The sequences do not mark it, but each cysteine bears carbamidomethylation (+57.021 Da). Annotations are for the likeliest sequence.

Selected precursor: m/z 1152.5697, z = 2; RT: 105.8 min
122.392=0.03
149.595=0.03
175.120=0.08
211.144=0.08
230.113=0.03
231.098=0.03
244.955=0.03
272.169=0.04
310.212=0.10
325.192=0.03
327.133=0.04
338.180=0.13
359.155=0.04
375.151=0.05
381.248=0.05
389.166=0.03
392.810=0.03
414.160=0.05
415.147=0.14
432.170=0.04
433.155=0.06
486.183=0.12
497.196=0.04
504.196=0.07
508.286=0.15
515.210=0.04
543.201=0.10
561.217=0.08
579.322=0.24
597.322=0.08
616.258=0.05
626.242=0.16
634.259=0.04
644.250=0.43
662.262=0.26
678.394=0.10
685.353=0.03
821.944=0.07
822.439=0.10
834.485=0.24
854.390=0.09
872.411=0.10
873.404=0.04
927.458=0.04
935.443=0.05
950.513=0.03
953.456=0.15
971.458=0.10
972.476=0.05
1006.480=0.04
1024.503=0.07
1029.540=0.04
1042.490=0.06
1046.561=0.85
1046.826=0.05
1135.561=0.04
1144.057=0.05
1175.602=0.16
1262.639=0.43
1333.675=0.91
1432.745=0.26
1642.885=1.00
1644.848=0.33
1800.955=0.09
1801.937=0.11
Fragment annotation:
175.120 y1
338.180 y2
508.286 y4
579.322 y5
678.394 y6
834.485 y8
1046.561 y10
1175.602 y11
1262.639 y12
1333.675 y13
1432.745 y14
1642.885 y16
821.944 y16²⁺
1800.955 y18
231.098 b2
433.155 b4
504.196 b5
561.217 b6
662.262 b7
872.411 b9
971.458 b10
1042.490 b11
1029.540 y10-NH3
415.147 b4-H2O
486.183 b5-H2O
543.201 b6-H2O
644.250 b7-H2O
854.390 b9-H2O
953.456 b10-H2O
1024.503 b11-H2O
1144.057 p-NH3²⁺
211.144 int. PL
230.113 int. AGT
310.212 int. PLV
375.151 int. TSDA
381.248 int. PLVA
597.322 int. PLVASE
822.439 y16²⁺+i
Plausible peptides:
1. ETSDAGTPLVASEPN(deam)GVVAGIYR, probability 0.98
Chemical formula: C99H158N26O37
Calculated mass: 2303.1281 Da
Precursor mass error: -1.4 ppm
Share of listed intensity explained: 82%
Bonds covered: 16 of 22
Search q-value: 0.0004
Precursor neutral mass: 2303.125 Da

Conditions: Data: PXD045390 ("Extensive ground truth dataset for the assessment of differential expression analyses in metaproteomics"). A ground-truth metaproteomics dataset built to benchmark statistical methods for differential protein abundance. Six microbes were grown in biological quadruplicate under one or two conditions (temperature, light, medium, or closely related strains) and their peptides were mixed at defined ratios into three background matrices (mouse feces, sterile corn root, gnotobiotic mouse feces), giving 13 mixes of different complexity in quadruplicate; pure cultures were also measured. The peptides result from digestion with trypsin. Spectra were acquired by HCD fragmentation; the instrument was Orbitrap Exploris 480.